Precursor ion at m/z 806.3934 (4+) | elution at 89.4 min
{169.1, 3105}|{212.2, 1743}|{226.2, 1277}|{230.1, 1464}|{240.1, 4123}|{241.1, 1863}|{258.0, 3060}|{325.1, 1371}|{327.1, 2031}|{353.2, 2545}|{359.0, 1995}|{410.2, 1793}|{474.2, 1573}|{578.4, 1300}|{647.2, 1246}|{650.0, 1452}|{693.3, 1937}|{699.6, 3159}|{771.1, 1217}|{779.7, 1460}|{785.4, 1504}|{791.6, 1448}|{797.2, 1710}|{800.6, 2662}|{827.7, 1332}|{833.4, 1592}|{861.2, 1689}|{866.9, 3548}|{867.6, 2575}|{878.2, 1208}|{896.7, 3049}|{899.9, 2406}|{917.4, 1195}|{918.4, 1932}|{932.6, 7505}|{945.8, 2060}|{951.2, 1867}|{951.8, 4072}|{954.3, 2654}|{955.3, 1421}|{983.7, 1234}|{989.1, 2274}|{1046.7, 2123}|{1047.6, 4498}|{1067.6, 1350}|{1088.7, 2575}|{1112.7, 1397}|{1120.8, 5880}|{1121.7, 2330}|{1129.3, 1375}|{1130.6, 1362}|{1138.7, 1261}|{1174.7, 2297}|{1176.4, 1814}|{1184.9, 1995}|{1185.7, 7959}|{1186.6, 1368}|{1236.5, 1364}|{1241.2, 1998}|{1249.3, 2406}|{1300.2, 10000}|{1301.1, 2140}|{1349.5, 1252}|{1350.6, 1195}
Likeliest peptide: EQLGPVTQEFWDNLEKETEGLRQEMSK via the M+1 peak
Match probability: 0.50
Next best: EQLGPVTQEFWDNLEKETEGLRQ(+0.98)EMSK (0.15); EQLGPVTQEFWDN(+0.98)LEKETEGLRQEMSK (0.10)
Observed mass: 3221.544 Da (M+1 peak)
Marked peaks for the leading candidate: {"896.7": "y15 2+", "954.3": "y16 2+", "1120.8": "y18 2+", "1184.9": "y19 2+", "1249.3": "y20 2+", "833.4": "y20 3+", "866.9": "y21 3+", "1349.5": "y22 2+", "899.9": "y22 3+", "932.6": "y23 3+", "989.1": "y25 3+", "258.0": "b2", "867.6": "b22 3+", "240.1": "b2-H2O", "353.2": "b3-H2O", "410.2": "b4-H2O", "230.1": "a2"}

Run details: Sampled organism(s): Homo sapiens. Recorded for this sample: material: skeletal muscle biopsy; clinical group: healthy (no neuromuscular disorder); extract: whole tissue protein lysate, tryptic digest. Peptides were produced with trypsin as the protease. Spectra from Orbitrap Fusion Lumos, fragmentation method HCD. Fragment masses are of low resolution, good to about 0.5 m/z.